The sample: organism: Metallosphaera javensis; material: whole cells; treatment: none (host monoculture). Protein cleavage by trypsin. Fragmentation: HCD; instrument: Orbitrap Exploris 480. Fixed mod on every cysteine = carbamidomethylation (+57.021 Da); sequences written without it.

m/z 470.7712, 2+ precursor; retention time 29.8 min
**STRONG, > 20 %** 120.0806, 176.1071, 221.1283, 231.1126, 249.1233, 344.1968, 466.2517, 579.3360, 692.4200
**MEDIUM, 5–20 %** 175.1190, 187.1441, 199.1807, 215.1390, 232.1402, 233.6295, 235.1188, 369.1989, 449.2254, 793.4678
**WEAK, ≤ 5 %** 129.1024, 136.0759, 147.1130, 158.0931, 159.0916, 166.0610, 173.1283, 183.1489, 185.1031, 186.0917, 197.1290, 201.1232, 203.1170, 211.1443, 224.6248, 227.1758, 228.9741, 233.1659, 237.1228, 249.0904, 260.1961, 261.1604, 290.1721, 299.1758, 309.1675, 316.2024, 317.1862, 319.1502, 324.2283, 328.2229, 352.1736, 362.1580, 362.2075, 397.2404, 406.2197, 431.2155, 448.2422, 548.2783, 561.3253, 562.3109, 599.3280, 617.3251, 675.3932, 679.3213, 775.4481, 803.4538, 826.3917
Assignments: y1 +R 175.1190, y2 +G 232.1402, y3 +H 369.1989, y4 +P 466.2517, y4++ 233.6295, y5 +L 579.3360, y5++ 290.1721, y6 +L 692.4200, y7 +T 793.4678, y7++ 397.2404, b2 +FT 249.1233, b3 +L 362.2075, y1-NH3 158.0931, y3-NH3 352.1736, y4-H2O 448.2422, y4-NH3 449.2254, y5-NH3 562.3109, y6-NH3 675.3932, b2-H2O 231.1126, b3-H2O 344.1968, a2 221.1283, int(LP-CO) 183.1489, int(TL-CO) 187.1441, int(TL-H2O) 197.1290, int(LL-CO) 199.1807, int(LP) 211.1443, int(TL) 215.1390, int(LL) 227.1758, int(PH) 235.1188, int(LLP) 324.2283, int(TLL) 328.2229, imm(F) 120.0806
Top candidate: FTLLPHGR
Confidence: firm
PTMs: none
Molecular formula: C44H69N13O10
Precursor mass error: -1.3 ppm
Share of listed intensity explained: 84%